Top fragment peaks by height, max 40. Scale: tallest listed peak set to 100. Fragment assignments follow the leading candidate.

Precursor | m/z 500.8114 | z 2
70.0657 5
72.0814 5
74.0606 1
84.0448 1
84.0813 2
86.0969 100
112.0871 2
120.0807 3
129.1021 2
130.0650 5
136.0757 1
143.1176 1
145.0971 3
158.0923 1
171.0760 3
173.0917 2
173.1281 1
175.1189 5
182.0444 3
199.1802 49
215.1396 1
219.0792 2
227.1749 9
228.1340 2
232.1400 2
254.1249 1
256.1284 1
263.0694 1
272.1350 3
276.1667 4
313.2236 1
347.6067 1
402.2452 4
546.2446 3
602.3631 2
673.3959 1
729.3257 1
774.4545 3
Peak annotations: 175.1189 [y1 +R], 402.2452 [y3 +LN], 602.3631 [y5 +TV], 673.3959 [y6 +A], 774.4545 [y7 +T], 227.1749 [b2 +II], 158.0923 [y1-17], 272.1350 [y2-17], 199.1802 [a2], 145.0971 [TA-28 internal], 173.0917 [TA internal], 215.1396 [IT internal], 228.1340 [LN internal], 72.0814 [immonium V], 74.0606 [immonium T], 86.0969 [immonium L/I], 112.0871 [immonium R-17]
Candidate: IITATVLNR 0.99
Mods: none
Elemental formula: C44H81N13O13
Monoisotopic mass: 999.6077 Da
Matched intensity: 81%
From protein: Acetolactate synthase small subunit (ilvN, A0A0B6AKJ7)
Protein's organism: Priestia megaterium

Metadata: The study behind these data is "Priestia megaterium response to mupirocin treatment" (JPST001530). The sample under study is from Priestia megaterium NBRC 15308 = ATCC 14581. Sample conditions: strain: NBRC 15308 (ATCC 14581). The digesting enzyme was trypsin. The experiment used Q Exactive as its mass spectrometer.